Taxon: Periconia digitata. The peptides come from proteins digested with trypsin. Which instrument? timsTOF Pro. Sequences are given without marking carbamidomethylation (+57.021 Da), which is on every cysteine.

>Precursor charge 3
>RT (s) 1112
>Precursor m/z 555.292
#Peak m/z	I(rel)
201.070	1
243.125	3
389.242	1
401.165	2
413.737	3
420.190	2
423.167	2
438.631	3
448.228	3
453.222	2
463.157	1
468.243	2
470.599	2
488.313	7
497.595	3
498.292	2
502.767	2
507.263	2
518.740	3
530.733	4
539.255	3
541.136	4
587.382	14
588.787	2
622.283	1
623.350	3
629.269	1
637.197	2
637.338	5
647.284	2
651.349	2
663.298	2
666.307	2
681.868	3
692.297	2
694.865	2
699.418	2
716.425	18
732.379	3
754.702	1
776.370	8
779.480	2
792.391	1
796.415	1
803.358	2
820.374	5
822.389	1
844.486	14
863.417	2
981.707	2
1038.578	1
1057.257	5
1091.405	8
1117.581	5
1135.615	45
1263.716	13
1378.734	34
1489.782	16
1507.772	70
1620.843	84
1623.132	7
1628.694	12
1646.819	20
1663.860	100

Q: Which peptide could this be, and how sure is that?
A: {"[+43.0058]-LEDKPGHQEVVLTR": "85%"}

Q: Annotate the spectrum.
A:
488.313,y4
587.382,y5
716.425,y6
844.486,y7
1038.578,y9
1135.615,y10
1263.716,y11
1378.734,y12
1507.772,y13
401.165,b3
539.255,b9(2+)
588.787,b10(2+)
694.865,b12(2+)
1489.782,b13
413.737,y7-H2O(2+)
623.350,y11-H2O(2+)
666.307,b6-NH3
803.358,b7-NH3
530.733,b9-NH3(2+)
1663.860,precursor

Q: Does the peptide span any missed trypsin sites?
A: No site was missed.

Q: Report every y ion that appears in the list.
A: y4, y5, y6, y7, y9, y10, y11, y12 and y13.

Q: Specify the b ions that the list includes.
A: b3, b9, b10, b12 and b13.